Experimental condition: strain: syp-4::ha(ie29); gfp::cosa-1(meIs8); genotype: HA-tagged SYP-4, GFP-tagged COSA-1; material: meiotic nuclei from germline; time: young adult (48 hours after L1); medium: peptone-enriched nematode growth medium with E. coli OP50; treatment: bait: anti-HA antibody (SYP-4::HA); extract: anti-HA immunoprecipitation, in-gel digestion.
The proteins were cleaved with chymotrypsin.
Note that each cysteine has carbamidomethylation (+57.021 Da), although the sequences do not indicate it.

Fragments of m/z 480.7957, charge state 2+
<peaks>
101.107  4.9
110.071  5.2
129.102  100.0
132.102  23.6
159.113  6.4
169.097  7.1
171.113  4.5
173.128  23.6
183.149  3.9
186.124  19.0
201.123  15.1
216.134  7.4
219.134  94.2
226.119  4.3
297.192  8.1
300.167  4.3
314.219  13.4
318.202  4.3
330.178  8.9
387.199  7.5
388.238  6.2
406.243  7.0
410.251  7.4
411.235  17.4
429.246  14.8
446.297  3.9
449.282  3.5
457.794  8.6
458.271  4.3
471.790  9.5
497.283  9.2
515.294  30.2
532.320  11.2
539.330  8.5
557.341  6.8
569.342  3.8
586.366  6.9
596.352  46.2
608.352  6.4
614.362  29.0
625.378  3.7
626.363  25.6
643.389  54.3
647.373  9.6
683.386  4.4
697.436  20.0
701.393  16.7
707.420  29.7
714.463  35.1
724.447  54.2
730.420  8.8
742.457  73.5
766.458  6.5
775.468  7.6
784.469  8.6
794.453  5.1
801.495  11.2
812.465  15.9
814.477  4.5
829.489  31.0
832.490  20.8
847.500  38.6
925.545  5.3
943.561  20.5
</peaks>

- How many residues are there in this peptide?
  It has 9 residues.

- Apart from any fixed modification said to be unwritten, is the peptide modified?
  No, none.

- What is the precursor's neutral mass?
  Evaluating 2 × (m/z − 1.00728) gives 959.577 Da.

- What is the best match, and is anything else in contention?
  KGKNSKVSL (0.99)

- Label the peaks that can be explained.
  132.102 y(1); 219.134 y(2); 318.202 y(3); 446.297 y(4); 647.373 y(6); 775.468 y(7); 388.238 y(7)^2+; 832.490 y(8); 186.124 b(2); 314.219 b(3); 515.294 b(5); 643.389 b(6); 742.457 b(7); 829.489 b(8); 201.123 y(2)-18; 814.477 y(8)-18; 169.097 b(2)-17; 297.192 b(3)-17; 410.251 b(4)-18; 411.235 b(4)-17; 497.283 b(5)-18; 625.378 b(6)-18; 626.363 b(6)-17; 724.447 b(7)-18; 812.465 b(8)-17; 406.243 b(8)-18^2+; 101.107 a(1); 714.463 a(7); 801.495 a(8); 471.790 prec-18^2+; 216.134 internal-SK; 300.167 internal-GKN; 330.178 internal-KNS; 387.199 internal-GKNS; 429.246 internal-NSKV; 458.271 internal-KNSK

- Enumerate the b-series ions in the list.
  b2, b3, b5, b6, b7 and b8.

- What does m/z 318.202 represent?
  The identity of the m/z 318.202 peak is y(3): the last 3 residues (VSL), charge 1+.